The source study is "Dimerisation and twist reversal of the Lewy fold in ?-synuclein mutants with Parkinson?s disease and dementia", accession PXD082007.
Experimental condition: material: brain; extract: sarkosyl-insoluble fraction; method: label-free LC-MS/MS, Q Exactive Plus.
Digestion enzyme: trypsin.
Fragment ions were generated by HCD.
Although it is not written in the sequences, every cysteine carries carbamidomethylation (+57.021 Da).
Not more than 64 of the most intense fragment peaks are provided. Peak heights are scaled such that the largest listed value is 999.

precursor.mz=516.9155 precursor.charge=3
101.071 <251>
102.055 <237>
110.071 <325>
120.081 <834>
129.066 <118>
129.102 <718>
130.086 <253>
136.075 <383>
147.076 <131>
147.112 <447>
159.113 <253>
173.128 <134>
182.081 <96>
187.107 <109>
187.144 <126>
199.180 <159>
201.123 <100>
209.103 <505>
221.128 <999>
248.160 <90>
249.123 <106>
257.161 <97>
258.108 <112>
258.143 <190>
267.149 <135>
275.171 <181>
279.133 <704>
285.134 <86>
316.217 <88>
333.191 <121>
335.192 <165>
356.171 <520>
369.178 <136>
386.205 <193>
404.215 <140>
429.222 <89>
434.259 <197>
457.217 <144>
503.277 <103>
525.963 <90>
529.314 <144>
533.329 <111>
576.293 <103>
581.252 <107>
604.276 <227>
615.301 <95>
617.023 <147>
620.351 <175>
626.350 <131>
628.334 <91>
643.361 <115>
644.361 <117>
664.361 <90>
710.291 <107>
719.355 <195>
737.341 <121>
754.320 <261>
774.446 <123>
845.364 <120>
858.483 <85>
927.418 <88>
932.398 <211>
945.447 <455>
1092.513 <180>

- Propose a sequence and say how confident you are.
  TFAHFPEDTVEQK
ID confidence: high
Runners-up: none

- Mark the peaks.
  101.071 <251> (imm Q)
102.055 <237> (imm E)
110.071 <325> (imm H)
120.081 <834> (imm F)
129.066 <118> (?)
129.102 <718> (y1-H2O)
130.086 <253> (y1-NH3)
136.075 <383> (?)
147.076 <131> (?)
147.112 <447> (y1)
159.113 <253> (?)
173.128 <134> (?)
182.081 <96> (?)
187.107 <109> (?)
187.144 <126> (?)
199.180 <159> (?)
201.123 <100> (?)
209.103 <505> (?)
221.128 <999> (a2)
248.160 <90> (?)
249.123 <106> (b2)
257.161 <97> (y2-H2O)
258.108 <112> (?)
258.143 <190> (y2-NH3)
267.149 <135> (?)
275.171 <181> (y2)
279.133 <704> (?)
285.134 <86> (?)
316.217 <88> (?)
333.191 <121> (?)
335.192 <165> (?)
356.171 <520> (internal FAH)
369.178 <136> (?)
386.205 <193> (y3-H2O)
404.215 <140> (y3)
429.222 <89> (a4)
434.259 <197> (?)
457.217 <144> (b4)
503.277 <103> (y4)
525.963 <90> (?)
529.314 <144> (?)
533.329 <111> (?)
576.293 <103> (a5)
581.252 <107> (?)
604.276 <227> (b5)
615.301 <95> (y10++)
617.023 <147> (?)
620.351 <175> (?)
626.350 <131> (?)
628.334 <91> (?)
643.361 <115> (?)
644.361 <117> (?)
664.361 <90> (?)
710.291 <107> (?)
719.355 <195> (y6)
737.341 <121> (?)
754.320 <261> (?)
774.446 <123> (?)
845.364 <120> (?)
858.483 <85> (?)
927.418 <88> (?)
932.398 <211> (?)
945.447 <455> (y8)
1092.513 <180> (y9)